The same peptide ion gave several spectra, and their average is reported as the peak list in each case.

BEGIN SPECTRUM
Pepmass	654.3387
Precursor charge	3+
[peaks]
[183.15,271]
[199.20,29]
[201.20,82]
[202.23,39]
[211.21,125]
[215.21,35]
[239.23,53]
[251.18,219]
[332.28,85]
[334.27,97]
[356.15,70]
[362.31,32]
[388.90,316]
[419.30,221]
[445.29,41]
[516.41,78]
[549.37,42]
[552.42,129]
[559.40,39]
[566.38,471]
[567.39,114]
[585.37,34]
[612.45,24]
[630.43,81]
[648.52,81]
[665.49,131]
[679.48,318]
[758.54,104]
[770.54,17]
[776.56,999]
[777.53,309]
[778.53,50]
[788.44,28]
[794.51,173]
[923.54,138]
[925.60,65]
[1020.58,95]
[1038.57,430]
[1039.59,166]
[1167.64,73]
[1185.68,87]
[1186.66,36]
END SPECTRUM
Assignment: IHTISLEEDFPLFSNAK
Match confidence: 99%
Mods: none
Elemental formula: C90H137N21O28
Calculated mass: 1959.9942 Da
Share of listed intensity explained: 78%
Backbone bonds with an ion: 9 of 16
Ion assignments: y3 (332.28); y4 (419.30); y5 (566.38); y6 (679.48); y7 (776.56); y7^2 (388.90); b2 (251.18); b5 (552.42); b6 (665.49); b7 (794.51); b10 (1185.68); y2-NH3 (201.20); y5-NH3 (549.37); y7-H2O (758.54); b3-H2O (334.27); y8 or b8 (923.54); b9-H2O or y9-H2O (1020.58); y9 or b9 (1038.57); parent-H2O^3 (648.52); y5 isotope (567.39); y7 isotope (777.53); b10 isotope (1186.66)

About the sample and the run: In terms of species, the sample is from Zea mays. For these spectra the fragmentation method was HCD. Fragment tolerance: 0.5 m/z.